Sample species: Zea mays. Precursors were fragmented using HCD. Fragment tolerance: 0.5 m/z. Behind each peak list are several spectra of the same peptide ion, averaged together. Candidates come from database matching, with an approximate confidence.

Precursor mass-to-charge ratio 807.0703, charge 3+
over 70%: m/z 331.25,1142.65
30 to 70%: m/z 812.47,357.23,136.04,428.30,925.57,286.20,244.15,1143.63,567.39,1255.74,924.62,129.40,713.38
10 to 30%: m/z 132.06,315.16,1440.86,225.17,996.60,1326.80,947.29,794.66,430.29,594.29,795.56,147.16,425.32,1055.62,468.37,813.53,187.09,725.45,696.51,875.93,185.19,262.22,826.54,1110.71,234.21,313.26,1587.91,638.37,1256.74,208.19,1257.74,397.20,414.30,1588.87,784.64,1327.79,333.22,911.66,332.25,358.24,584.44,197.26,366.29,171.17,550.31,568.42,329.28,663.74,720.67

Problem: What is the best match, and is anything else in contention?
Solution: IQDAVAAYFNAISMEVEHVPSK (firm)

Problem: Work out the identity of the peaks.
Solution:
147.16 → y1
234.21 → y2
331.25 → y3
430.29 → y4
567.39 → y5
696.51 → y6
795.56 → y7
924.62 → y8
1055.62 → y9
1142.65 → y10
1255.74 → y11
1326.80 → y12
663.74 → y12++
1440.86 → y13
1587.91 → y14
794.66 → y14++
875.93 → y15++
584.44 → y15+++
911.66 → y16++
947.29 → y17++
996.60 → y18++
357.23 → b3
428.30 → b4
313.26 → y3-H2O
550.31 → y5-NH3
225.17 → b2-NH3
329.28 → a3
136.04 → immonium Y
358.24 → b3 13C
568.42 → y5 13C
1143.63 → y10 13C
1256.74 → y11 13C
1327.79 → y12 13C
1588.87 → y14 13C

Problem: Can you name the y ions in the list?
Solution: y1, y2, y3, y4, y5, y6, y7, y8, y9, y10, y11, y12, y13, y14, y15, y16, y17 and y18.

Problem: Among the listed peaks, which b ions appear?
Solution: b3 and b4.

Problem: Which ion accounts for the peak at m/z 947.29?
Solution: The peak at m/z 947.29 belongs to y17++, i.e. the last 17 residues (AAYFNAISMEVEHVPSK), charge 2+.